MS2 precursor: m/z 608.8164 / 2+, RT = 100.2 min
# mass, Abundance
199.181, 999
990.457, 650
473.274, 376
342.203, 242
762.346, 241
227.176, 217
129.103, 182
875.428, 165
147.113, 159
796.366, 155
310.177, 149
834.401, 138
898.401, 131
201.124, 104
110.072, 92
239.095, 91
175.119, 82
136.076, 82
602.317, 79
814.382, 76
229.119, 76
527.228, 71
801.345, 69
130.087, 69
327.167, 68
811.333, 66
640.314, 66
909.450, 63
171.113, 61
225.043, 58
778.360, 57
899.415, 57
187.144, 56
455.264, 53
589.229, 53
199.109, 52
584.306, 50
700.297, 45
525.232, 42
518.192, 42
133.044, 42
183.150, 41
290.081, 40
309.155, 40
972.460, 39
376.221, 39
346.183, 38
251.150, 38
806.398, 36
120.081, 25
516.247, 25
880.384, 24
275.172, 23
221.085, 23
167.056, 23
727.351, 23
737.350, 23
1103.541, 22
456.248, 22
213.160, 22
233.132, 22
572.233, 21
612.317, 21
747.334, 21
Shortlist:
- LIDLC[Carbamidomethyl]Q[Deamidated]PTQK	99%
Modifications: carbamidomethylation on C5 and deamidation on Q6
Calculated mass: 1215.6169 Da
Precursor mass error: +1.1 ppm
Backbone bonds with an ion: 9 of 9
From protein: Structural maintenance of chromosomes protein 1A (SMC1A, Q14683)
Organism: Homo sapiens
Order not shown by the fragments: none
Ion assignments: 147.113 -> y1 | 275.172 -> y2 | 376.221 -> y3 | 473.274 -> y4 | 602.317 -> y5 | 762.346 -> y6 | 875.428 -> y7 | 990.457 -> y8 | 1103.541 -> y9 | 227.176 -> b2 | 342.203 -> b3 | 129.103 -> y1-18 | 130.087 -> y1-17 | 455.264 -> y4-18 | 456.248 -> y4-17 | 584.306 -> y5-18 | 199.181 -> a2 | 171.113 -> PT-28 internal | 199.109 -> PT internal | 201.124 -> ID-28 internal | 229.119 -> ID internal | 290.081 -> C[Carbamidomethyl]Q[Deamidated] internal | 309.155 -> PTQ-18 internal | 327.167 -> PTQ internal | 518.192 -> DLC[Carbamidomethyl]Q[Deamidated] internal | 133.044 -> Imm-C(cam)

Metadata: The material is from Homo sapiens. The proteins were cleaved with trypsin. The peptide ions were fragmented by HCD.